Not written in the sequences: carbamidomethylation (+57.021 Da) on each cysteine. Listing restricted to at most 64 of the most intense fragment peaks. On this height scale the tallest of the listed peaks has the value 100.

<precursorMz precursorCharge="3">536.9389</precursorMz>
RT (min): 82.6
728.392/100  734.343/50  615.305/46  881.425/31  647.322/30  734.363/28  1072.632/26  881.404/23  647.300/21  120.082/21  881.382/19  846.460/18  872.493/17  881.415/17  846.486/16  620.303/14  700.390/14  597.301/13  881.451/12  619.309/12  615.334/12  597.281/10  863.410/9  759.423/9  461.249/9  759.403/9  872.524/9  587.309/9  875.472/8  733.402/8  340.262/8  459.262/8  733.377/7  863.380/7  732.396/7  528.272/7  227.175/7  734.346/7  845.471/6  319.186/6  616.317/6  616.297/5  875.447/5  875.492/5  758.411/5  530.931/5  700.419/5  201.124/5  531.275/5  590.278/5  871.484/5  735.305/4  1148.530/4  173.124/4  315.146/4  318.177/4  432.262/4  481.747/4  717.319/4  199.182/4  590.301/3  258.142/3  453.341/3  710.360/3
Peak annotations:
mz,ion
461.249,y3
590.301,y4
647.322,y5
734.346,y6
881.415,y7
528.272,b4
615.305,b5
728.392,b6
875.472,b7
481.747,b8^2
258.142,y2-NH3
717.319,y6-NH3
863.410,y7-H2O
597.281,y10-NH3^2
597.301,b5-H2O
587.309,a5
530.931,precursor-H2O^3
120.082,imm. F
Proposed peptides:
#1 RLEESIFSGEWQK - 99%
PTMs: none
Theoretical neutral mass: 1607.7944 Da
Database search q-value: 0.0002
Source protein: Calpain-B (D915_000674, A0A4E0RJT9)
Precursor neutral mass: 1607.795 Da
Order not fixed by the main ion series: R1-E4, W11-K13

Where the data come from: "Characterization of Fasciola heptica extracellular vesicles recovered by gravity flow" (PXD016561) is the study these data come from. Sample: Fasciola hepatica. Extracellular vesicles from 5 h adult worm excretory-secretory culture, concentrated by gravity flow dialysis (1000 kDa) and 0.2 µm filtered; in-solution trypsin digestion, C18 stage tip, nanoLC-ESI-MS/MS on Orbitrap Fusion, Mascot/Scaffold search. Experimental condition: material: extracellular vesicles from excretory-secretory products; time: adult stage, 5 h culture; extract: gravity flow dialysis isolation. Protein cleavage by trypsin.